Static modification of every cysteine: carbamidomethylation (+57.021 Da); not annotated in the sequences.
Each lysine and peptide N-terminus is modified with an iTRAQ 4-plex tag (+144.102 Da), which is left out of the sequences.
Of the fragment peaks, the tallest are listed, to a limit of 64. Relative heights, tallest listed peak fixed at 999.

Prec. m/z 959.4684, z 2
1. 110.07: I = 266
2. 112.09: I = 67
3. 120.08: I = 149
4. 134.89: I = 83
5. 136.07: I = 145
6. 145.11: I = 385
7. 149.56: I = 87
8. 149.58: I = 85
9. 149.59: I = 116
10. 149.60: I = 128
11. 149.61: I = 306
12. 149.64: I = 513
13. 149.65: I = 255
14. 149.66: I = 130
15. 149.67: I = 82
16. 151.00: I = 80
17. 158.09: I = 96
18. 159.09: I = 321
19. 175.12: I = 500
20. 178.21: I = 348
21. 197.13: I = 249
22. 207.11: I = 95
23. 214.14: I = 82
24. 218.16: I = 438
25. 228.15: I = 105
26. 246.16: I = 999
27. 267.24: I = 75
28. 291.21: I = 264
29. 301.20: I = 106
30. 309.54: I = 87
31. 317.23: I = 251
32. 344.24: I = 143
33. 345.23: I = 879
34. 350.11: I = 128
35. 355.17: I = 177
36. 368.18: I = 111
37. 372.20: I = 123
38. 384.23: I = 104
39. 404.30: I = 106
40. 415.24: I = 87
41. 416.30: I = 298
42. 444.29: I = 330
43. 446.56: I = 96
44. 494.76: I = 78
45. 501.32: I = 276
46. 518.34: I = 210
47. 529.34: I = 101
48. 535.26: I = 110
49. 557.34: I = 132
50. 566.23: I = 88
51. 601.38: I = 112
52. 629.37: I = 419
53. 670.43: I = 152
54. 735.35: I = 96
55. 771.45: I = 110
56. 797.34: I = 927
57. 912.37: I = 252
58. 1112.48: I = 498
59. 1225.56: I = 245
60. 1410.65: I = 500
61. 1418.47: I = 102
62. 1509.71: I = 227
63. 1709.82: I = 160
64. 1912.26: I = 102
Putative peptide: TVVGQITVDM[Oxidation]MYGGMR
Match probability: 0.45
Lower-ranked matches: TVVGQITVDMM[Oxidation]YGGMR, probability 0.35; TVVGQITVDMMYGGM[Oxidation]R, probability 0.05
Measured neutral mass: 1916.922 Da
Peak labels, taking the likeliest candidate:
112.09 → immonium R-NH3
136.07 → immonium Y
145.11 → tag ion
158.09 → y1-NH3
175.12 → y1
218.16 → a1
246.16 → b1
317.23 → a2
345.23 → b2
416.30 → a3
444.29 → b3
501.32 → b4
601.38 → a5
629.37 → b5
797.34 → y7-CH4SO
912.37 → y8-CH4SO
1112.48 → y10-CH4SO
1225.56 → y11-CH4SO
1410.65 → y13-CH4SO
1509.71 → y14-CH4SO

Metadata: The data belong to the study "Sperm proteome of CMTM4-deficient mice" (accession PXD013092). Origin (species): Mus musculus. Sample details: material: sperm; itraq mix: Cmtm4 knockout and wild type. Proteolysis: trypsin. Recorded on Q Exactive.